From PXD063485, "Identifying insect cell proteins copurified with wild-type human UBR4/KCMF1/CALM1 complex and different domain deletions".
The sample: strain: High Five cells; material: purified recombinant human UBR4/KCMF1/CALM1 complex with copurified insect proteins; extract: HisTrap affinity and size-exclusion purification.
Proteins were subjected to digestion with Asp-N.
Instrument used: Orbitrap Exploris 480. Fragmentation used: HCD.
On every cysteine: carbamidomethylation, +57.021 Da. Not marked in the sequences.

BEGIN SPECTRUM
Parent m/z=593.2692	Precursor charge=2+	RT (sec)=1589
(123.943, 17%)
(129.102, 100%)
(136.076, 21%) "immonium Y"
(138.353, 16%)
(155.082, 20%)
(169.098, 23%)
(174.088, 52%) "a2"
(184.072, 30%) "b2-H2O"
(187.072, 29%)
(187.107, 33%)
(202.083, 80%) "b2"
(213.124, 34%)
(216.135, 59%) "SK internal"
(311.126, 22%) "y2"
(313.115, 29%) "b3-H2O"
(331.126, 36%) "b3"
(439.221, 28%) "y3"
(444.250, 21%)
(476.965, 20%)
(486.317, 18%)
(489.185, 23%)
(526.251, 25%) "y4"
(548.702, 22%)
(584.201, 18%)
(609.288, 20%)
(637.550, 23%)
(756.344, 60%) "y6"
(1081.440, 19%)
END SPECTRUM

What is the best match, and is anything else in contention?
* NSEVTESKYE (0.99)

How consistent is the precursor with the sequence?
Calculated m/z: 593.2671; error: +3.5 ppm.